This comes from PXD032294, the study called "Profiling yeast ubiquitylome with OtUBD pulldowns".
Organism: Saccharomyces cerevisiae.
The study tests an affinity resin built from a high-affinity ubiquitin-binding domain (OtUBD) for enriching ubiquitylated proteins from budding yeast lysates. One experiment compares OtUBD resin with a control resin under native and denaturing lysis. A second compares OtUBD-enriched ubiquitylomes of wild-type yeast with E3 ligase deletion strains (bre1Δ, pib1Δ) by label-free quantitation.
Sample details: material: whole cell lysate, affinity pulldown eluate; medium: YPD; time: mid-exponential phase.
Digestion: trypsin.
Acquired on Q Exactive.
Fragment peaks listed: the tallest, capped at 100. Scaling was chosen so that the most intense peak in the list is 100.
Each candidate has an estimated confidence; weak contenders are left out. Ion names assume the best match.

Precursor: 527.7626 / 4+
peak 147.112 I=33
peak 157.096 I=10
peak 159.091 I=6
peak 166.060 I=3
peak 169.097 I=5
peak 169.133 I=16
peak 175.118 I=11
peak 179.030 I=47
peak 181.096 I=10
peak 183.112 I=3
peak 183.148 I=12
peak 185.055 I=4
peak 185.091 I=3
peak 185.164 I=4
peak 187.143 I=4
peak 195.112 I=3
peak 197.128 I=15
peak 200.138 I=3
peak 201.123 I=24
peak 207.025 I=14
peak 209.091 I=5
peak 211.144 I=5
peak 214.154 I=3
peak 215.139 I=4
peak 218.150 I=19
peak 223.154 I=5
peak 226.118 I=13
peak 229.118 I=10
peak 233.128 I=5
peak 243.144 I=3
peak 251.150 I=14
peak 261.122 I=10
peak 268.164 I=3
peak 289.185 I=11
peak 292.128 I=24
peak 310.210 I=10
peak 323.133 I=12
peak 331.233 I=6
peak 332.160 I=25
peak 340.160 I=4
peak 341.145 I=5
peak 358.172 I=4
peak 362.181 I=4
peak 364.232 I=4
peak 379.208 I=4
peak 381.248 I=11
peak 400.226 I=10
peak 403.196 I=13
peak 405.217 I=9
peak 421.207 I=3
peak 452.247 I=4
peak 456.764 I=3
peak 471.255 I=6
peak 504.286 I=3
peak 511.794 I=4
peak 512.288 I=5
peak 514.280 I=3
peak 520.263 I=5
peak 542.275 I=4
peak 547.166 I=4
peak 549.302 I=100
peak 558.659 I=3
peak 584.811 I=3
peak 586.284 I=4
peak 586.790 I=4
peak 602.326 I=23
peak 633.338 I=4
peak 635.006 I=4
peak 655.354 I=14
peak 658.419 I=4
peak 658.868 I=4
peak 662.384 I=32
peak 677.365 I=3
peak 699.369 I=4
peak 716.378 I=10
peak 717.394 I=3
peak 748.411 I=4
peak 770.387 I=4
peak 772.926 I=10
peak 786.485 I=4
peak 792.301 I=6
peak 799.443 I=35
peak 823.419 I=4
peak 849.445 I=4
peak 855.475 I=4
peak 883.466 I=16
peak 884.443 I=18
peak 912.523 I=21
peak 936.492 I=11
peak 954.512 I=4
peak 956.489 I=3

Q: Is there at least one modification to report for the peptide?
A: Yes, the peptide is modified: methylthio (MMTS) blocking on C2.

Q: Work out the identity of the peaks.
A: 147.112 = y(1) | 218.150 = y(2) | 289.185 = y(3) | 452.247 = y(4) | 549.302 = y(5) | 662.384 = y(6) | 799.443 = y(7) | 400.226 = y(7)^2+ | 912.523 = y(8) | 456.764 = y(8)^2+ | 602.326 = y(10)^2+ | 658.868 = y(11)^2+ | 716.378 = y(12)^2+ | 772.926 = y(13)^2+ | 207.025 = b(2) | 792.301 = b(7) | 200.138 = y(2)-H2O | 201.123 = y(2)-NH3 | 512.288 = y(9)-NH3^2+ | 547.166 = b(5)-NH3 | 179.030 = a(2) | 183.148 = IP-CO internal | 211.144 = IP internal | 223.154 = IH-CO internal | 229.118 = ID internal | 233.128 = PY-CO internal | 243.144 = NK internal | 251.150 = IH internal | 261.122 = PY internal | 292.128 = YQ internal | 332.160 = PYA internal | 358.172 = DNK internal | 364.232 = IHI internal | 379.208 = QIH internal | 403.196 = PYAA internal | 471.255 = DNKI internal

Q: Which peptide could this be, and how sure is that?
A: {"GC[+45.9877]DNKIDIYQIHIPYAAK": "firm"}

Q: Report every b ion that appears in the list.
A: b2 and b7.

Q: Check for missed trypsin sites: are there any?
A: 1 missed: after K5.